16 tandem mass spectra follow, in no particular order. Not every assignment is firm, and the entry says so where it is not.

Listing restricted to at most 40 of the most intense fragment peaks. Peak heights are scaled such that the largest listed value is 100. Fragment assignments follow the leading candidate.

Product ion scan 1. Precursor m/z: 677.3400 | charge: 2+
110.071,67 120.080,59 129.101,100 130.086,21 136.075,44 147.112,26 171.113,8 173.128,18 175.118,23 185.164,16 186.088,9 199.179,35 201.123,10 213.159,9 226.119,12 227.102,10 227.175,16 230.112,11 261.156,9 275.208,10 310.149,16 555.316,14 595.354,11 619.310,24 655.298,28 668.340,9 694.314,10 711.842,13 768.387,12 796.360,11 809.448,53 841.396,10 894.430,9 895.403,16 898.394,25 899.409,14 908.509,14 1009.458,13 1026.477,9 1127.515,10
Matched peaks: 120.080 is immonium F | 129.101 is y1-H2O | 130.086 is y1-NH3 | 147.112 is y1 | 199.179 is a2 | 227.175 is b2 | 261.156 is y2 | 668.340 is precursor-H2O++ | 694.314 is y5 | 841.396 is y6 | 898.394 is y7 | 1026.477 is y8 | 1127.515 is y9
Proposed peptide: LLTQGFTNW(+31.99)NK
Est. probability: 0.85
Other contenders: something else 0.15

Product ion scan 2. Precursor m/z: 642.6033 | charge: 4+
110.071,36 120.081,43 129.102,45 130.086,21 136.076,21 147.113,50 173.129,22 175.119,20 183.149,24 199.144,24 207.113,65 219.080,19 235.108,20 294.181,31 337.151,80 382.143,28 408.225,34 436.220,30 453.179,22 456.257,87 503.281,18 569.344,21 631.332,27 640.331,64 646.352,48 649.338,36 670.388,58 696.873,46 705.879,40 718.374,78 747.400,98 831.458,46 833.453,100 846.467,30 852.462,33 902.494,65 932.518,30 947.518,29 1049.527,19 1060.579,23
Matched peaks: none
Proposed peptide: not identified

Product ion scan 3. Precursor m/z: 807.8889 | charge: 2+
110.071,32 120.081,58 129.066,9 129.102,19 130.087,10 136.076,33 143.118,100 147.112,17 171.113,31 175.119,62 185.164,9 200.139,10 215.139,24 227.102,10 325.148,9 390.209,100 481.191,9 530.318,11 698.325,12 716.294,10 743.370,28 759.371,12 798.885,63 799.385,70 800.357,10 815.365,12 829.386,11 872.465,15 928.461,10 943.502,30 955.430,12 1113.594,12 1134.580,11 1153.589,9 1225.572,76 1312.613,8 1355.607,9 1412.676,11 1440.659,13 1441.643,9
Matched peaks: none
Proposed peptide: unidentified

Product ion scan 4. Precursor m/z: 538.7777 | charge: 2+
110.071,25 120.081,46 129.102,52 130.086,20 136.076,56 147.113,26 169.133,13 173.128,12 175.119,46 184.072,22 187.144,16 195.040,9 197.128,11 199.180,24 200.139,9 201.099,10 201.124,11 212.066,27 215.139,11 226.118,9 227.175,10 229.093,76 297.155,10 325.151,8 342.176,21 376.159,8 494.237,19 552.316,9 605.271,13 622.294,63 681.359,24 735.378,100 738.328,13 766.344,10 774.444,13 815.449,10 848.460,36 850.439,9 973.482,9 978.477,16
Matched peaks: 175.119 is y1 | 199.180 is internal II-CO | 201.099 is a2 | 212.066 is b2-NH3 | 227.175 is internal II | 229.093 is b2 | 325.151 is b3-NH3 | 342.176 is b3 | 376.159 is y2-NH3 | 494.237 is y3 | 605.271 is y4-NH3 | 622.294 is y4 | 735.378 is y5 | 848.460 is y6
Proposed peptide: NNIIQTW(+31.99)R
Est. probability: 0.90

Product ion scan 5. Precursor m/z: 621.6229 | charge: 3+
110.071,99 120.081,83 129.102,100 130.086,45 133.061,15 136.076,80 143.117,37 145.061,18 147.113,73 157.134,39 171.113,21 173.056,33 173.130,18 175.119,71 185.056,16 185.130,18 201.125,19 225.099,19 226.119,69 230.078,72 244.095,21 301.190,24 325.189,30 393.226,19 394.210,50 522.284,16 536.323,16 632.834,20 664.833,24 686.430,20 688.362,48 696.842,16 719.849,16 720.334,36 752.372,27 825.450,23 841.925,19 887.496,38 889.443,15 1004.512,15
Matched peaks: 110.071 is immonium H | 145.061 is a2 | 173.056 is b2 | 175.119 is y1 | 230.078 is b3 | 752.372 is y6 | 889.443 is y7
Proposed peptide: DGGLQNM(+15.99)ELHGM(+31.99)IMLR
Est. probability: 0.20
Other contenders: DGGLQNM(+15.99)ELHGMIM(+31.99)LR 0.15; something else 0.65
Too few site-determining ions to place the modification firmly.

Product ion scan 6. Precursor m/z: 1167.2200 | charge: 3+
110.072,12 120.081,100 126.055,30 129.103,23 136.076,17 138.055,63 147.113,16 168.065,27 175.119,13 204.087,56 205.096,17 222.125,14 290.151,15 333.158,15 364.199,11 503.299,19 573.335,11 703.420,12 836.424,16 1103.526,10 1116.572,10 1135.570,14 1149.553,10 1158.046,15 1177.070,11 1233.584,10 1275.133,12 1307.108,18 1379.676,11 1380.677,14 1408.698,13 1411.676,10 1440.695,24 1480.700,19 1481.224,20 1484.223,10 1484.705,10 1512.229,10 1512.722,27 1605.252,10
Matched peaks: 120.081 is immonium F | 129.103 is y1-H2O | 147.113 is y1 | 290.151 is b3 | 333.158 is internal FGQ | 503.299 is y4 | 703.420 is y6 | 1484.705 is y28++
Proposed peptide: AAFGQGSGPIM(+15.99)LDEVQCTGTEASLADCKSLGWLK
Est. probability: 0.55
Other contenders: something else 0.45

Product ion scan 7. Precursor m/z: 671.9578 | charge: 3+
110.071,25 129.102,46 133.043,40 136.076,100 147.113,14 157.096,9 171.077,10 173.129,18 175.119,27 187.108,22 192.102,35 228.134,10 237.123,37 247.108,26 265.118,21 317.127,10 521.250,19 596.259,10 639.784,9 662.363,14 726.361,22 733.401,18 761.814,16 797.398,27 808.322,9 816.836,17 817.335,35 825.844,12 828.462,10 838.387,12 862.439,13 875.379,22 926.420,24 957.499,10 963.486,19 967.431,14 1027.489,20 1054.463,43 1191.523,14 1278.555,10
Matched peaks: 110.071 is immonium H | 133.043 is immonium C(cam) | 136.076 is immonium Y | 175.119 is y1 | 187.108 is internal VS | 228.134 is internal VQ | 237.123 is a2 | 247.108 is b2-H2O | 265.118 is b2 | 521.250 is y4 | 596.259 is y9++ | 639.784 is y10++ | 761.814 is y12++ | 816.836 is y13-H2O++ | 817.335 is y13-NH3++ | 825.844 is y13++ | 838.387 is y6 | 875.379 is y14++ | 967.431 is y7 | 1054.463 is y8 | 1191.523 is y9 | 1278.555 is y10
Proposed peptide: YTVQDESHSEW(+31.99)VSC(+57.02)VR
Est. probability: 0.90

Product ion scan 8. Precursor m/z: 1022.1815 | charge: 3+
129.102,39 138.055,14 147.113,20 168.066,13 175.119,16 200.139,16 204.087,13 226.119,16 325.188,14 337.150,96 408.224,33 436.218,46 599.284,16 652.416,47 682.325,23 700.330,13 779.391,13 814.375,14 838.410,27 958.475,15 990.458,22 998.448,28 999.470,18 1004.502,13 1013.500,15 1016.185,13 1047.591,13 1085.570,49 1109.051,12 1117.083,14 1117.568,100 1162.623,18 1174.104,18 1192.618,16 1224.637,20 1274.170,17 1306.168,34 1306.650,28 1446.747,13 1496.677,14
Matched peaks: 129.102 is y1-H2O | 147.113 is y1 | 226.119 is internal PQ | 325.188 is internal PQV | 337.150 is b3-H2O | 436.218 is b4-H2O | 599.284 is b5-H2O | 700.330 is b6-H2O | 1016.185 is precursor-H2O+++ | 1047.591 is y9 | 1085.570 is y19-CH4SO++ | 1109.051 is y19-NH3++ | 1117.568 is y19++ | 1162.623 is y10 | 1174.104 is y20++ | 1224.637 is y21++ | 1274.170 is y22-CH4SO++ | 1306.168 is y22++
Proposed peptide: EPQVYTLPPSREEM(+15.99)TKN(+0.98)QVSLTC(+57.02)LVK
Est. probability: 0.75
Other contenders: EPQVYTLP(+15.99)PSREEMTKN(+0.98)QVSLTC(+57.02)LVK 0.05; EPQVYTLPP(+15.99)SREEMTKN(+0.98)QVSLTC(+57.02)LVK 0.05; something else 0.15
Too few site-determining ions to place the modification firmly.

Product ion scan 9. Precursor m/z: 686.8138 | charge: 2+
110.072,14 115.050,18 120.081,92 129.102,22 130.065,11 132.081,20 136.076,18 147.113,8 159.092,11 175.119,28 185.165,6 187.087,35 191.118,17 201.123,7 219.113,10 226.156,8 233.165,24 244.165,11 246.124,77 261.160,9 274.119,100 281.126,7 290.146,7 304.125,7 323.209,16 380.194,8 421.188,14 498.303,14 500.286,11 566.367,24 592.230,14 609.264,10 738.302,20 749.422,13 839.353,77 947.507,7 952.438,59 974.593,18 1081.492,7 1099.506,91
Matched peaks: 120.081 is immonium F | 159.092 is immonium W | 175.119 is y1 | 233.165 is internal FL-CO | 246.124 is a2 | 261.160 is internal FL | 274.119 is b2 | 421.188 is b3 | 609.264 is y4 | 738.302 is y5 | 839.353 is y6 | 952.438 is y7 | 1081.492 is y8-H2O | 1099.506 is y8
Proposed peptide: SWFLTEW(+31.99)SER
Est. probability: 0.85
Other contenders: something else 0.15

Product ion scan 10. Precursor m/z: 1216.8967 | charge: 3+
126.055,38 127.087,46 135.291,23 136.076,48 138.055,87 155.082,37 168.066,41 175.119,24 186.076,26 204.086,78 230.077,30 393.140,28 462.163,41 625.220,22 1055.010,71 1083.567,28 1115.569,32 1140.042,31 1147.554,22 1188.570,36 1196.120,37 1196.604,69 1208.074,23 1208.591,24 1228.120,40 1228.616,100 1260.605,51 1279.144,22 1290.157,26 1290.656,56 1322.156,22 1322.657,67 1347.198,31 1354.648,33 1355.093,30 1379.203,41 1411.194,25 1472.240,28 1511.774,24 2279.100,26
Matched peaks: none
Proposed peptide: not identified

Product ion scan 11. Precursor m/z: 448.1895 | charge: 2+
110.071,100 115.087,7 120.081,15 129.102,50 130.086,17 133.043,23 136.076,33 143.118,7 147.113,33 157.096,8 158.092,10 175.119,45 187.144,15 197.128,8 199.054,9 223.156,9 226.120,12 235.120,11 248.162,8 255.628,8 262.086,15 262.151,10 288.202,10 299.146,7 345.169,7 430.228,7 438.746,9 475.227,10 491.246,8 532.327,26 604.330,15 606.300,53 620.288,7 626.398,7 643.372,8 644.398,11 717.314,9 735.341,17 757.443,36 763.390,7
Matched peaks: 133.043 is a1 | 158.092 is y1-NH3 | 175.119 is y1 | 262.086 is a2 | 475.227 is y3-NH3 | 606.300 is y5 | 735.341 is y6
Proposed peptide: C(+57.02)EGGW(+31.99)VR
Est. probability: 0.85
Other contenders: something else 0.15

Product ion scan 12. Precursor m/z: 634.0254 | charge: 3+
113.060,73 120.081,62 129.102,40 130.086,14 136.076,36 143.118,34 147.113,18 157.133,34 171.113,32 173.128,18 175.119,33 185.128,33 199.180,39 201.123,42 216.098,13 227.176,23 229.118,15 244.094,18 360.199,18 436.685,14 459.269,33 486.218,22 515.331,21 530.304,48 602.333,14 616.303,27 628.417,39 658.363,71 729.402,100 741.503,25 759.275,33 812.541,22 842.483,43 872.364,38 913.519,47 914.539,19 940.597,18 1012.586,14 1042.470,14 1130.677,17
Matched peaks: 143.118 is a2 | 171.113 is b2 | 175.119 is y1 | 515.331 is y4 | 628.417 is y5 | 741.503 is y6 | 812.541 is y7 | 940.597 is y8 | 1130.677 is y9
Proposed peptide: LGEDLNKW(+3.99)QALLVQIR
Est. probability: 0.90

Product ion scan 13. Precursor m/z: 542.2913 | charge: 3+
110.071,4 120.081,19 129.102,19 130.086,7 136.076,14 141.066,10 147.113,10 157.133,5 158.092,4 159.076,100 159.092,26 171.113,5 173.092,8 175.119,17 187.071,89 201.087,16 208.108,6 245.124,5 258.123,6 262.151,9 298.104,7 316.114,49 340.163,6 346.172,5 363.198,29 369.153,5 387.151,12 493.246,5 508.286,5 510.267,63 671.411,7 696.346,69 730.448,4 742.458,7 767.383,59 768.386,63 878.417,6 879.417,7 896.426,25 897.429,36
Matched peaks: none
Proposed peptide: unknown

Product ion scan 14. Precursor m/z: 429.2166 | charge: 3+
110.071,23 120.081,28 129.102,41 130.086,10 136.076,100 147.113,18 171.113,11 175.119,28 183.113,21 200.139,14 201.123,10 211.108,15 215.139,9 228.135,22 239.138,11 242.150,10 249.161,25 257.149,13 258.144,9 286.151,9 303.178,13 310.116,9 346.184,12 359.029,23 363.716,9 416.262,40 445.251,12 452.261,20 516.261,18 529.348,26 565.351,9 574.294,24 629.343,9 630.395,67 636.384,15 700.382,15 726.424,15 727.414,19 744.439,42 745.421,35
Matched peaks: 110.071 is immonium H | 136.076 is immonium Y | 175.119 is y1 | 249.161 is a2 | 310.116 is internal N(+0.98)GH | 452.261 is y4-CH4SO | 516.261 is y4 | 629.343 is y5 | 636.384 is y6-CH4SO | 700.382 is y6
Proposed peptide: LYN(+0.98)GHALPM(+15.99)PR
Est. probability: 0.50
Other contenders: something else 0.50

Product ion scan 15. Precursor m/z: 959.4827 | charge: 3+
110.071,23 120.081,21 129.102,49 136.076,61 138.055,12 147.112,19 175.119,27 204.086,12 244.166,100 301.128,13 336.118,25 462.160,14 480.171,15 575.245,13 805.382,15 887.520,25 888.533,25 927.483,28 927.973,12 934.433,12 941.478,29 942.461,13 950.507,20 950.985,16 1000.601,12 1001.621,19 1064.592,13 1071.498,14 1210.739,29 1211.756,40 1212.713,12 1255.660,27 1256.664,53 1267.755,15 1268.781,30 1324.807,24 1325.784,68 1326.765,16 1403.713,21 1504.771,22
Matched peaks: 110.071 is immonium H | 136.076 is immonium Y | 175.119 is y1 | 805.382 is y7 | 934.433 is y8 | 942.461 is y17-H2O++ | 1071.498 is y9
Proposed peptide: LSDSTLKETLLN(+0.98)GVGYLHEGLSPM(+15.99)ER
Est. probability: 0.30
Other contenders: something else 0.70

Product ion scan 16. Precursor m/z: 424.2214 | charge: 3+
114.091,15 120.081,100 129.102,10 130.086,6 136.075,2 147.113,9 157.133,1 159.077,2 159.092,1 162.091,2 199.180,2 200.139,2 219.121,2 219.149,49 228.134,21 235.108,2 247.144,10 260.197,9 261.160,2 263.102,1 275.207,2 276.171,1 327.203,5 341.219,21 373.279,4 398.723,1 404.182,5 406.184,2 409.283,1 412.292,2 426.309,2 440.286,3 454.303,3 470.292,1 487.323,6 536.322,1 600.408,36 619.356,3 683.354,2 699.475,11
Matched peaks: 114.091 is a1 | 120.081 is immonium F | 129.102 is y1-H2O | 130.086 is y1-NH3 | 147.113 is y1 | 261.160 is a2 | 275.207 is y2 | 398.723 is y6++ | 404.182 is b3 | 536.322 is y4 | 619.356 is y5-CH4SO | 683.354 is y5
Proposed peptide: (+42.01)-VFDAIM(+15.99)NFKK
Est. probability: 0.60
Other contenders: something else 0.40

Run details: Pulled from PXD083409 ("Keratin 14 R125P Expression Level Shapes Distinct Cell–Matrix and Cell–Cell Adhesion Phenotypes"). Biological source: Homo sapiens. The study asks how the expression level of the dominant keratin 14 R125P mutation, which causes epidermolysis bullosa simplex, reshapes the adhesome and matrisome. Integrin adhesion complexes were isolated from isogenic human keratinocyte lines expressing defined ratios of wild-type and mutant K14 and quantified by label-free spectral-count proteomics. Recorded for this sample: material: integrin adhesion complexes from keratinocytes; time: 72 h culture; extract: DTBP-crosslinked integrin adhesion complex isolation, in-gel trypsin digestion. The peptides result from digestion with trypsin. Run on Q Exactive HF.